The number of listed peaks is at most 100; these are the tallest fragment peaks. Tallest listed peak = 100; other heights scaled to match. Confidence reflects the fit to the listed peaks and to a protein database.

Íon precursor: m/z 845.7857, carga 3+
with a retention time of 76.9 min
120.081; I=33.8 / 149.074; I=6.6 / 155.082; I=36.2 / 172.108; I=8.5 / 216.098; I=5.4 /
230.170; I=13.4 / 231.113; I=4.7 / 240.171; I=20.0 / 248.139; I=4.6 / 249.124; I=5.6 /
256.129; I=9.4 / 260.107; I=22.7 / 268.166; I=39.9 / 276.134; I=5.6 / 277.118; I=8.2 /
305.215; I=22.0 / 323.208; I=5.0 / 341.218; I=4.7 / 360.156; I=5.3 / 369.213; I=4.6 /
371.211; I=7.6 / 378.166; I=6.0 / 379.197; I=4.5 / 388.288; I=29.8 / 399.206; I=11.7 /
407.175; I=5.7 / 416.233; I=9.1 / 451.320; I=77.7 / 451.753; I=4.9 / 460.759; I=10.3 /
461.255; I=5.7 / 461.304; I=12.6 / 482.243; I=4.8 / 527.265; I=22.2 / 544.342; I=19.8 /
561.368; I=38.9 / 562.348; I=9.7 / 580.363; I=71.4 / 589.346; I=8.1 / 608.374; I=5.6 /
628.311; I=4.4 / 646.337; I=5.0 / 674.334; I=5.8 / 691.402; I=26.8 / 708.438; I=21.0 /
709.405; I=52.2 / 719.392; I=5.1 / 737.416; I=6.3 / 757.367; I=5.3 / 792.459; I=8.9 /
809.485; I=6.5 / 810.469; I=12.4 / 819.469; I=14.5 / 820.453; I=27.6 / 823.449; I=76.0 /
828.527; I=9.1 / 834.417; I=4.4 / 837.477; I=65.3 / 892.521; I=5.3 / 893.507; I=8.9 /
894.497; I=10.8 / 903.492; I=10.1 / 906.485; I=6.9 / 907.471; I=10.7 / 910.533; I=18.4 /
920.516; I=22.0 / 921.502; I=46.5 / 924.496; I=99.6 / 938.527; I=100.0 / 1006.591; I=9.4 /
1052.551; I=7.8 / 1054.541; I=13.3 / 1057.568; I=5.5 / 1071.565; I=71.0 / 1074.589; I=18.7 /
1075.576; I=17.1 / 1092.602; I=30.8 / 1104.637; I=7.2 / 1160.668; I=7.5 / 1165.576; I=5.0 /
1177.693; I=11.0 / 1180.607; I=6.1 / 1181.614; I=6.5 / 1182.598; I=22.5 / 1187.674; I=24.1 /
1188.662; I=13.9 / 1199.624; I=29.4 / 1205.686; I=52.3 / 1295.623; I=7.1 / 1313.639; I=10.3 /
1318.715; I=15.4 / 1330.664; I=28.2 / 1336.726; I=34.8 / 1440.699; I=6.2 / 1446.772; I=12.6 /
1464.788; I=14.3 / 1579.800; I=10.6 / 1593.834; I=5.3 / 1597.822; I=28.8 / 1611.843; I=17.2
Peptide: QK[TMTpro]FETPGIMQFTNEEK[TMTpro]
Certainty: very strong, 99%
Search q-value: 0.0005; Protein's organism: Rattus norvegicus; Observed mass: 2534.335 Da
Ions assigned: immonium F 120.081; int PG 155.082; int TN 216.098; int FT-H2O 231.113; int QF-CO 248.139; int FT 249.124; int TPG 256.129; int MQ 260.107; int PGI 268.166; int QF 276.134; int FE 277.118; tag ion 305.215; int FET-H2O 360.156; int TPGI 369.213; int FET 378.166; int PGIM 399.206; int MQF 407.175; y1 451.320; b5-H2O++ 460.759; b5-NH3++ 461.255; int PGIMQ 527.265; b2-NH3 544.342; b2 561.368; y2-H2O 562.348; y2 580.363; int PGIMQF 674.334; b3 708.438; y3 709.405; a4 809.485; int K[TMTpro]FET 810.469; b4-H2O 819.469; b4-NH3 820.453; y4 823.449; b4 837.477; y5-H2O 906.485; y5-NH3 907.471; a5 910.533; b5-H2O 920.516; b5-NH3 921.502; y5 924.496; b5 938.527; y6-NH3 1054.541; y6 1071.565; b7-H2O 1074.589; b7-NH3 1075.576; b7 1092.602; a8 1177.693; y7-H2O 1181.614; y7-NH3 1182.598; b8-H2O 1187.674; b8-NH3 1188.662; y7 1199.624; b8 1205.686; y8-NH3 1313.639; b9-H2O 1318.715; y8 1330.664; b9 1336.726; b10-H2O 1446.772; b10 1464.788; y11-H2O 1579.800; b11-H2O 1593.834; y11 1597.822; b11 1611.843

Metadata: The sample was obtained from Rattus norvegicus. Sample details: material: hippocampus; time: young adult (8 weeks old at start); tmt mix: ethanol gavage and water gavage rats; fraction: 1. Digestion of the proteins employed trypsin. Measured on Q Exactive HF.